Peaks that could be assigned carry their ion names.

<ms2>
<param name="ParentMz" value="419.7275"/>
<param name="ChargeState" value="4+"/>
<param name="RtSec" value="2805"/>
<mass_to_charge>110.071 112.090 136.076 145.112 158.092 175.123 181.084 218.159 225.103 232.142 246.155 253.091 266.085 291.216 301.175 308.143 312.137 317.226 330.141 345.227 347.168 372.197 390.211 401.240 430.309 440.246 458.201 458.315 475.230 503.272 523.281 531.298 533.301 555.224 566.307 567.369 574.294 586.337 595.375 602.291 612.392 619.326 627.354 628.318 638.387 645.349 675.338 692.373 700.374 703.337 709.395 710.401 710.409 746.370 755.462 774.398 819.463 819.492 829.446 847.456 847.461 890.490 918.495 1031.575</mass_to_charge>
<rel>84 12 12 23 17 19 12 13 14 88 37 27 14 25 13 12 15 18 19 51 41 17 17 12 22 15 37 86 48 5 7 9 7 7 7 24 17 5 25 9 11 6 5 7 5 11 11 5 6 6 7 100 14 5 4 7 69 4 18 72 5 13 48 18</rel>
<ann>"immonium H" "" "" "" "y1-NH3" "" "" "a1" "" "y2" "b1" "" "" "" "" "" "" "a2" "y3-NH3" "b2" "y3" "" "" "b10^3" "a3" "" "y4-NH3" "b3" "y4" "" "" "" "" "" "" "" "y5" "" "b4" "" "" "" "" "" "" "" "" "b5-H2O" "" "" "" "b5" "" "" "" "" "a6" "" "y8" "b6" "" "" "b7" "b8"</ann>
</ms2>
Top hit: (+144.10)-TVLHDHALAVQDGR
Assignment confidence: 99%
Modified residues: an iTRAQ 4-plex tag on the N-terminus | Molecular formula: C69[13C]3H118N23[15N]O22 | Calculated mass: 1674.8924 Da | Mass error: -6.8 ppm | Bonds covered: 12 of 13 | Species: Acidithiobacillus ferrooxidans | Neutral mass: 1674.881 Da | Order taken from the database: G13-R14

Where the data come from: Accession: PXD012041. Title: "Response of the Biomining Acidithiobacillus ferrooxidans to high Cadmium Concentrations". Sample species: Acidithiobacillus ferrooxidans ATCC 53993. Recorded for this sample: strain: ATCC 53993; material: cells; itraq mix: control (114), adapted to 100 mM CdSO4 (115), 60 min shock in 75 mM CdSO4 (116). Enzyme used for proteolysis: trypsin. Instrument for these spectra: TripleTOF 5600.